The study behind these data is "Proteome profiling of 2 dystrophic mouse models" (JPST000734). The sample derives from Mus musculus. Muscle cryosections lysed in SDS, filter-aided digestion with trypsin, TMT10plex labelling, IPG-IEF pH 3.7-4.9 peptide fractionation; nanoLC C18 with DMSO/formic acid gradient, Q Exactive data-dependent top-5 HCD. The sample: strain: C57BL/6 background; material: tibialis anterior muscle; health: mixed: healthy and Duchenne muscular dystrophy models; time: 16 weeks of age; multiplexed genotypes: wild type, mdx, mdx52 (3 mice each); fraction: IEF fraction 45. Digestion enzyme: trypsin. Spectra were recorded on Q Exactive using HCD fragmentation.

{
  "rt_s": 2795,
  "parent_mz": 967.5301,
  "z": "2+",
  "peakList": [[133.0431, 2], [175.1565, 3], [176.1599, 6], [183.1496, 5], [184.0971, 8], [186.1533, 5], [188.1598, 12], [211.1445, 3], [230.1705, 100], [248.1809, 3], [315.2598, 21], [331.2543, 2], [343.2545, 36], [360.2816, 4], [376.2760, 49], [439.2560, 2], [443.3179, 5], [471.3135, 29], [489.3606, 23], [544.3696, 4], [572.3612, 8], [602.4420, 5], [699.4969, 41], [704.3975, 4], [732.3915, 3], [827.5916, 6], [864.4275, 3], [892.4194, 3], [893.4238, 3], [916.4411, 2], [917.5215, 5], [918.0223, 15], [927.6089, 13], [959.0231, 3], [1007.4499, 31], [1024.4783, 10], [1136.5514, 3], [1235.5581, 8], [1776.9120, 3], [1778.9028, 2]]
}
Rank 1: [+229.1629]-LQTC[+57.0215]C[+57.0215]DK[+100.0160]PLLK[+229.1629] (prob. 90%)
Modified residues: a TMT 6/10/11-plex tag on the N-terminus, carbamidomethylation on C4, carbamidomethylation on C5, succinylation on K7 and a TMT 6/10/11-plex tag on K11 | Molecular formula: C78[13C]8H146N18[15N]2O25S2 | Calculated monoisotopic mass: 1933.0419 Da | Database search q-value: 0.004 | Source protein: Albumin (Alb, P07724) | Taxon: Mus musculus | Observed mass: 1933.046 Da | Order not shown by the fragments: none
Labelled peaks:
| m/z | ion |
|---|---|
| 230.1705 | cleaved tag |
| 376.2760 | y1 |
| 699.4969 | y4 |
| 343.2545 | b1 |
| 1007.4499 | b6 |
| 471.3135 | b2 |
| 489.3606 | y2 |
| 315.2598 | a1 |
| 927.6089 | y5 |
| 572.3612 | b3 |
| 1235.5581 | b7 |
| 443.3179 | a2 |
| 183.1496 | internal PL-CO |
| 602.4420 | y3 |
| 704.3975 | a4 |
| 544.3696 | a3 |
| 732.3915 | b4 |
| 211.1445 | internal PL |
| 893.4238 | b5 isotope |
| 892.4194 | b5 |
| 864.4275 | a5 |
| 959.0231 | precursor-NH3(2+) |
| 439.2560 | internal K[+100.0160]PL |
| 133.0431 | imm C(cam) |